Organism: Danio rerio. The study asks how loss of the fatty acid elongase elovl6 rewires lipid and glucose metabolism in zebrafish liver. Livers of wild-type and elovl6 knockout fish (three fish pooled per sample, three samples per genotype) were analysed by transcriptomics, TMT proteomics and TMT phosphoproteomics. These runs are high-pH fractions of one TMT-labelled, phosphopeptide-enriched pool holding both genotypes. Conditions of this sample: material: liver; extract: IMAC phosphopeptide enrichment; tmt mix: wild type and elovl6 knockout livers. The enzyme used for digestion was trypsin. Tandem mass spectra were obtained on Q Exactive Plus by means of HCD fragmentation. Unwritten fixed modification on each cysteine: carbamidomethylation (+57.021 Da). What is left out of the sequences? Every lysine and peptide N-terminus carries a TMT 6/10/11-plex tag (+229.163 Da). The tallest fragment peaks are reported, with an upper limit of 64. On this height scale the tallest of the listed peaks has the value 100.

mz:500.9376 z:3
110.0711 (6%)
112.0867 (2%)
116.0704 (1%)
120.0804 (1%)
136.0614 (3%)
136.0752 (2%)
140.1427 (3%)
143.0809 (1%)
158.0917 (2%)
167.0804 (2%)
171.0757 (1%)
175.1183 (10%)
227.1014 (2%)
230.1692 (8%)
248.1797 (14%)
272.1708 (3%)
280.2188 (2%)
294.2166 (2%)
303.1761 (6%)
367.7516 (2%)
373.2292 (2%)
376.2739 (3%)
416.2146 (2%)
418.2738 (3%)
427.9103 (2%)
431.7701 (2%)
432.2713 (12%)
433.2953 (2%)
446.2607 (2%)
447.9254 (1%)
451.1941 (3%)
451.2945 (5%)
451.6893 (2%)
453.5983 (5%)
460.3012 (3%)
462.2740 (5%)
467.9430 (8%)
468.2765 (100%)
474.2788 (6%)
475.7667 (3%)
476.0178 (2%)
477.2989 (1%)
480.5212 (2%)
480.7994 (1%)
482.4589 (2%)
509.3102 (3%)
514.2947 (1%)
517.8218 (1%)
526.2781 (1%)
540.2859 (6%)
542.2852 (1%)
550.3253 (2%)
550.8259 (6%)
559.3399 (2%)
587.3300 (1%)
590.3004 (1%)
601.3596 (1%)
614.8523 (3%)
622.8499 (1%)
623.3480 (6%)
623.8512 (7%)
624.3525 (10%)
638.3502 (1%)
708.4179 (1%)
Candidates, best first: {"KFEPGT(ph)QR": 0.99}
Mods: phosphorylation on T6 | Monoisotopic mass: 1499.7903 Da | Bonds covered: 7 of 7 | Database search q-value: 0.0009 | Species: Danio rerio | Measured neutral mass: 1499.791 Da
Matched peaks: immonium R-NH3 = 112.0867, immonium F = 120.0804, y(1)-NH3 = 158.0917, y(1) = 175.1183, internal EP = 227.1014, intact tag = 230.1692, b(1)²⁺ = 294.2166, y(2) = 303.1761, b(2)²⁺ = 367.7516, b(3)²⁺ = 432.2713, precursor-H3PO4³⁺ = 468.2765, b(4)²⁺ = 480.7994, b(5)²⁺ = 509.3102, y(5)-H3PO4 = 540.2859, b(6)-H3PO4²⁺ = 550.8259, b(7)-H3PO4²⁺ = 614.8523